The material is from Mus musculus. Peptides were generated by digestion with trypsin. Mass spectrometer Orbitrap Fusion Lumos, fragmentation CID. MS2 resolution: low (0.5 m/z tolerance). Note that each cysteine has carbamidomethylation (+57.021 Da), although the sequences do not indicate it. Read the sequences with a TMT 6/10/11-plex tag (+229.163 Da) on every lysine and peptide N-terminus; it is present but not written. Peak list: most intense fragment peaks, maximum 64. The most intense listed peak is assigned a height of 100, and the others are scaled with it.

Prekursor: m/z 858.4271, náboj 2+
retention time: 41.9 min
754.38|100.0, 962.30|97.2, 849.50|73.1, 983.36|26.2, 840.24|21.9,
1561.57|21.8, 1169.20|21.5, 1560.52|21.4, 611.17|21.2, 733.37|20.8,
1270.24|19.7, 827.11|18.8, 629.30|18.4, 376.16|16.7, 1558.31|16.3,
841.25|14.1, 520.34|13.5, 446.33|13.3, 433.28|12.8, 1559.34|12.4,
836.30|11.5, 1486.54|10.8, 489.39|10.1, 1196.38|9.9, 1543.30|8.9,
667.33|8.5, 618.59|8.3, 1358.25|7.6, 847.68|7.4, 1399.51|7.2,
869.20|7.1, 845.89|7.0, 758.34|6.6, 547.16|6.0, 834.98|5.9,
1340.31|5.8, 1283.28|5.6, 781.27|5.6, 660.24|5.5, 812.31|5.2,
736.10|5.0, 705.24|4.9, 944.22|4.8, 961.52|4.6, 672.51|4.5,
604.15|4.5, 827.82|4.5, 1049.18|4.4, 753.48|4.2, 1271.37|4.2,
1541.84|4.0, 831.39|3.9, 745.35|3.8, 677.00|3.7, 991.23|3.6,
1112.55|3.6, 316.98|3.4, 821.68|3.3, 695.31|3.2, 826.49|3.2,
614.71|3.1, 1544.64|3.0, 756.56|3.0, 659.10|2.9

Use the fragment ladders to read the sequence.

The precursor at m/z 858.4271 with charge 2+ has a neutral mass of 1714.840 Da.

Start at 19.018 (water plus a proton) and follow the y series from the C-terminus:
y1 376.16: +357.14 = K(+229.16)
y2 433.28: +57.12 = G
y3 520.34: +87.06 = S
y4 667.33: +146.99 = F
y5 754.38: +87.05 = S
y6 869.20: +114.82 = D
y7 983.36: +114.16 = N
y8 1112.55: +129.19 = E
y9 1169.20: +56.65 = G
y10 1270.24: +101.04 = T
y11 1399.51: +129.27 = E
How far from the last y ion to MH+? 316.34 = S with the terminal +229.16

Reading the b ions from the N-terminus, with a proton (1.007) as the start:
b1 316.98: +315.97 = S with the terminal +229.16
b2 446.33: +129.35 = E
b3 547.16: +100.83 = T
b4 604.15: +56.99 = G
b5 733.37: +129.22 = E
b7 962.30: +228.93 = perhaps D + N, or Q + T (order unknown)
b8 1049.18: +86.88 = S
b9 1196.38: +147.20 = F
b10 1283.28: +86.90 = S
b11 1340.31: +57.03 = G
The whole peptide (MH+ - H2O) lies 357.53 above the last b ion, matching K(+229.16)

So the match is SETGENDSFSGK, and its mass works out to 1714.842 Da.

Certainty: confident
Peaks accounted for:
- y5, 754.38
- b7, 962.30
- p-H2O++, 849.50
- y7, 983.36
- y9, 1169.20
- b5, 733.37
- y10, 1270.24
- y1, 376.16
- y3, 520.34
- b2, 446.33
- y2, 433.28
- b9, 1196.38
- y4, 667.33
- y11, 1399.51
- y6, 869.20
- b3, 547.16
- b11, 1340.31
- b10, 1283.28
- a5, 705.24
- b7-H2O, 944.22
- b4, 604.15
- b8, 1049.18
- y10 iso1, 1271.37
- y8, 1112.55
- b1, 316.98